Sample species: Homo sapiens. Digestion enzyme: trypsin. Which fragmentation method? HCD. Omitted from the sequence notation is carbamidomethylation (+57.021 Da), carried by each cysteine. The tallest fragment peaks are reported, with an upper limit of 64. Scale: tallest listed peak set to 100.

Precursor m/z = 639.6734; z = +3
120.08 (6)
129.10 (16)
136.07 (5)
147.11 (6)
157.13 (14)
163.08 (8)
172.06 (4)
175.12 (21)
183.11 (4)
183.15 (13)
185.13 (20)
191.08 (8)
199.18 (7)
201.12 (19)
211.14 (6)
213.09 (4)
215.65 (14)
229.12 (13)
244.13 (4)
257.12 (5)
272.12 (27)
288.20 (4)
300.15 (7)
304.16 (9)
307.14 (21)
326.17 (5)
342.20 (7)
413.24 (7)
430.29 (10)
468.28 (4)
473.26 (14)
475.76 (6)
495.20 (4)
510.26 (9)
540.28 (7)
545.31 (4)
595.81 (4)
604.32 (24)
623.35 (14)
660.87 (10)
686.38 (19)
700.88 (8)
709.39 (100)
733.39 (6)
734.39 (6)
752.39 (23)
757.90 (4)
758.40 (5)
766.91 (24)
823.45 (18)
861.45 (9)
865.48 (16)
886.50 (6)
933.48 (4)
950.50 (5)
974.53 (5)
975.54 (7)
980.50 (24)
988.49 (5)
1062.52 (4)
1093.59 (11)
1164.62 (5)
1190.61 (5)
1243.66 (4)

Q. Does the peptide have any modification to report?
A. Yes. To be listed: carbamylation on the N-terminus.

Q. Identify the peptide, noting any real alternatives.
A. [Carbamyl]-DLLDPIKELYEDVRR (0.99)

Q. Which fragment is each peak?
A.
mz,ion
136.07,imm. Y
175.12,y1
183.15,int(PI-CO)
201.12,int(LD-CO)
211.14,int(PI)
213.09,int(DP)
215.65,y3 2+
229.12,int(LD)
244.13,a2
272.12,b2
326.17,int(LDP)
342.20,int(LLD)
430.29,y3
468.28,int(PIKE)
475.76,y7 2+
540.28,y8 2+
545.31,y4
595.81,y9-NH3 2+
604.32,y9 2+
660.87,y10 2+
700.88,y11-NH3 2+
709.39,y11 2+
757.90,y12-H2O 2+
758.40,y12-NH3 2+
766.91,y12 2+
823.45,y13 2+
933.48,y7-NH3
950.50,y7
1062.52,y8-NH3
1190.61,y9-NH3
1243.66,b10

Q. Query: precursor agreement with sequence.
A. Using the theoretical m/z of 639.6741, one obtains an error of -1.0 ppm.

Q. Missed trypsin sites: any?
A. missed=2; after K7 and R14.

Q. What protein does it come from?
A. E3 ubiquitin-protein ligase MYCBP2 (MYCBP2, O75592), residues 4489 to 4503.

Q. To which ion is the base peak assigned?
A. m/z 709.39 is y11 2+: the last 11 residues (PIKELYEDVRR), charge 2+.